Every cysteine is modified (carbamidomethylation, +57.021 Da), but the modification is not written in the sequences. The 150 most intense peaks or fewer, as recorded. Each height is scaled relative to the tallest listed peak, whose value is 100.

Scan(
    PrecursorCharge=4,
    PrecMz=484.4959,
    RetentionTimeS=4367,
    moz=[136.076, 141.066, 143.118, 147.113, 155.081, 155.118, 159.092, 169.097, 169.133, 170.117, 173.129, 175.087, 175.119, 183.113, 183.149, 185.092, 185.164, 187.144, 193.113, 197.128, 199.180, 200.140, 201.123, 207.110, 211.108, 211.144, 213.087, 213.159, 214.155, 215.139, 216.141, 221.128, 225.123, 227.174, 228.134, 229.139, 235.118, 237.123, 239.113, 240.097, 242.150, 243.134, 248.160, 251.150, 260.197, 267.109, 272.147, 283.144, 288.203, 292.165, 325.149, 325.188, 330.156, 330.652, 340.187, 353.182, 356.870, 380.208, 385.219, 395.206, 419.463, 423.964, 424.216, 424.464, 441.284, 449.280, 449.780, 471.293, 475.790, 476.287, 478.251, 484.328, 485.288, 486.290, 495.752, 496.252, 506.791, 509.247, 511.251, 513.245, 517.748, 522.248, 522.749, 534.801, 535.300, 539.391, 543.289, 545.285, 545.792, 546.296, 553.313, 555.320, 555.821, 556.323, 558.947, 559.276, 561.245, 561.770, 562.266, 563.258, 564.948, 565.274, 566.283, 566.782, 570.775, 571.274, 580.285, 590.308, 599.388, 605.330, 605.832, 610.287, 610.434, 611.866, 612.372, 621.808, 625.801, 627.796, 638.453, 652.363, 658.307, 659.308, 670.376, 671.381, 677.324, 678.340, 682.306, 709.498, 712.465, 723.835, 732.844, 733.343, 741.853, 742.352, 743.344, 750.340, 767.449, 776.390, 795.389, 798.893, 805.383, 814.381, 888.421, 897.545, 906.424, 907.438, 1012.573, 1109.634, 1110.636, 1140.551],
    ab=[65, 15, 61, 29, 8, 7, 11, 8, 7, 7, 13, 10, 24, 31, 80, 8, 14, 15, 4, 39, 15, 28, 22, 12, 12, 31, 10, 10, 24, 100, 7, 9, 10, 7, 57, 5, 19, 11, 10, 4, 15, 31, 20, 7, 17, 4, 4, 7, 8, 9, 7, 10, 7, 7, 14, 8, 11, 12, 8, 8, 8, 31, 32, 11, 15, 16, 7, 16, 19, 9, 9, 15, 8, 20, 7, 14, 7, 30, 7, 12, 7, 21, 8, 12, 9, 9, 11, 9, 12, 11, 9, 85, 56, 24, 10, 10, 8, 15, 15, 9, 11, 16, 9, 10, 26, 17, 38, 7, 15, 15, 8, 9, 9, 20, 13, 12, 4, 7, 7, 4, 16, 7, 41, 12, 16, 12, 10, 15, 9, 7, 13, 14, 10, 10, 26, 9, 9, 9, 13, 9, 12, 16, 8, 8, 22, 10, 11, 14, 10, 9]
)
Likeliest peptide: ELPLEVNPHTFDSAHTK (99%)
Monoisotopic mass: 1933.9534 Da
Bonds covered: 13 of 16
Protein's organism: Nematostella vectensis
Order taken from the database: E1-L2, F11-D12, S13-A14
Peaks accounted for: 147.11 y_1, 193.11 y_3 2+, 215.14 a_2, 216.14 a_2 13C, 225.12 b_2-H2O, 243.13 b_2, 248.16 y_2, 272.15 y_5 2+, 340.19 b_3, 385.22 y_3, 423.96 y_15 4+, 424.22 y_15 4+ 13C, 424.46 y_15 4+ 13C2, 513.25 y_9-H2O 2+, 522.25 y_9 2+, 522.75 y_9 2+ 13C, 543.29 y_5, 561.77 y_10-H2O 2+, 562.27 y_10-NH3 2+, 564.95 y_15 3+, 570.78 y_10 2+, 571.27 y_10 2+ 13C, 627.80 y_11 2+, 677.32 y_12 2+, 732.84 y_13-H2O 2+, 733.34 y_13-NH3 2+, 741.85 y_13 2+, 742.35 y_13 2+ 13C, 805.38 y_7, 888.42 y_8-H2O, 906.42 y_8, 1140.55 y_10

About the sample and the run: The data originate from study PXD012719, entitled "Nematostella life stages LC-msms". The analysed material came from Nematostella vectensis. Enzymatic digestion was performed using trypsin. The instrument was Q Exactive, and the fragmentation method was HCD.